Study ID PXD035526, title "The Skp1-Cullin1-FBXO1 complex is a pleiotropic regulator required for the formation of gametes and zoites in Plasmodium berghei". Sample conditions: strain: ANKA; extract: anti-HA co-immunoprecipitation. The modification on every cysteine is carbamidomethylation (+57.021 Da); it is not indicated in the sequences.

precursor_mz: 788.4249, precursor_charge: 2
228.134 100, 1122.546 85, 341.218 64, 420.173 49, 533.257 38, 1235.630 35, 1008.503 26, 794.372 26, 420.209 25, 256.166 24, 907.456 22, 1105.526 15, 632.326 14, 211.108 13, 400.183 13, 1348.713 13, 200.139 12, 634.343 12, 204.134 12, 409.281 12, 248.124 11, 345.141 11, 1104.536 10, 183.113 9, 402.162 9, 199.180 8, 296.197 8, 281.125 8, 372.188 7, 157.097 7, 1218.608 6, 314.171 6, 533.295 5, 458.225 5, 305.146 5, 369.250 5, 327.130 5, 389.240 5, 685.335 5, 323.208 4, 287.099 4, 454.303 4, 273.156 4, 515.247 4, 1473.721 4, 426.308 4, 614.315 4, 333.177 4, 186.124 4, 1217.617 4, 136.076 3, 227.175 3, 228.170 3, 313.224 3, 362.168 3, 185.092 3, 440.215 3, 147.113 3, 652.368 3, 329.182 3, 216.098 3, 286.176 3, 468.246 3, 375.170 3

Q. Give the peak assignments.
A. 147.113 y1; 204.134 y2; 333.177 y3; 420.209 y4; 533.295 y5; 634.343 y6; 794.372 y7; 907.456 y8; 1008.503 y9; 1122.546 y10; 1235.630 y11; 1348.713 y12; 228.134 b2; 341.218 b3; 454.303 b4; 186.124 y2-H2O; 1104.536 y10-H2O; 1105.526 y10-NH3; 1217.617 y11-H2O; 1218.608 y11-NH3; 211.108 b2-NH3; 323.208 b3-H2O; 652.368 b6-NH3; 200.139 a2; 313.224 a3; 426.308 a4; 199.180 int(LI-CO); 216.098 int(NT); 227.175 int(LI); 329.182 int(INT); 375.170 int(TLC)

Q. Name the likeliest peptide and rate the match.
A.
  LNLINTLCTISEGK, confident

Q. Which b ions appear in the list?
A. b2, b3 and b4.

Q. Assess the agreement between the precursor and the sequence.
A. The theoretical m/z is 788.4242, which gives an error of +0.9 ppm.

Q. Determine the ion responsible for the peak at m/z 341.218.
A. For m/z 341.218, the assignment is b3: the first 3 residues (LNL), charge 1+.

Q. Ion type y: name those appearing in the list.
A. y1, y2, y3, y4, y5, y6, y7, y8, y9, y10, y11 and y12.